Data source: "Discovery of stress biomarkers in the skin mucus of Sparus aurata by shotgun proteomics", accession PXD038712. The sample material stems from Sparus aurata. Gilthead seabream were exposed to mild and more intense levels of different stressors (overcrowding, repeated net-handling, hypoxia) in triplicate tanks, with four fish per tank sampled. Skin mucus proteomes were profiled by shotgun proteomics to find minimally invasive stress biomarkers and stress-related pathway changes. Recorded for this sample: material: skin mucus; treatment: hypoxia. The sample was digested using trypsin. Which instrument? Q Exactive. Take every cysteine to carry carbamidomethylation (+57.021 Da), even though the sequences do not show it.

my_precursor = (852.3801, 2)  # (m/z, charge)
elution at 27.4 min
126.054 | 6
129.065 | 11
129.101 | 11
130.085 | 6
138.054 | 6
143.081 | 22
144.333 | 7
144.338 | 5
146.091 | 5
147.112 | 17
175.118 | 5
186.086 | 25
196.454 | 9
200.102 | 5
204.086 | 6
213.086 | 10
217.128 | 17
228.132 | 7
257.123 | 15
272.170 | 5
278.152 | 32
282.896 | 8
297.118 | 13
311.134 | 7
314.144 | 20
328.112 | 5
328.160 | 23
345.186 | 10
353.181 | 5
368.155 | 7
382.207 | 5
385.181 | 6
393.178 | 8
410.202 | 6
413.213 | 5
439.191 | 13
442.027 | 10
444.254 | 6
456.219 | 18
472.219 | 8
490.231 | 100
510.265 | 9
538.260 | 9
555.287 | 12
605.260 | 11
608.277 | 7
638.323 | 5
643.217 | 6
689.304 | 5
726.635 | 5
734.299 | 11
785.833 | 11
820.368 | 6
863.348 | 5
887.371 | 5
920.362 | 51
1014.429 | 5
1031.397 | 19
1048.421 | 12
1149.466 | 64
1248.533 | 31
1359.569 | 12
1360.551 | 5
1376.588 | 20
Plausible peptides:
1. AAGQQVTQGEEDPDMK - 99%
Modified residues: none | Chemical formula: C68H110N20O29S | Theoretical neutral mass: 1702.7468 Da | Mass error: -0.7 ppm | Cleavages seen: 14 of 15 | Protein match: Smoothelin b (smtnb, A0A671UW55) | Residues: 556-571 | Organism: Sparus aurata | Neutral mass: 1702.746 Da | Residues the ladder does not order: none
Annotated peaks: 129.07: int AG, 129.10: y1-H2O+, 130.09: y1-NH3+, 143.08: b2+, 147.11: y1+, 186.09: int GQ, 200.10: b3+, 213.09: int DP, 228.13: int QV, 257.12: int QQ, 278.15: y2+, 311.13: b4-NH3+, 314.14: int GQQ, 328.11: int DPD, 328.16: b4+, 385.18: int AGQQ, 393.18: y3+, 413.21: int GQQV, 439.19: b5-NH3+, 456.22: b5+, 472.22: y4-H2O+, 490.23: y4+, 538.26: b6-NH3+, 555.29: b6+, 605.26: y5+, 638.32: b7-H2O+, 734.30: y6+, 863.35: y7+, 920.36: y8+, 1031.40: y9-NH3+, 1048.42: y9+, 1149.47: y10+, 1248.53: y11+, 1359.57: y12-NH3+, 1376.59: y12+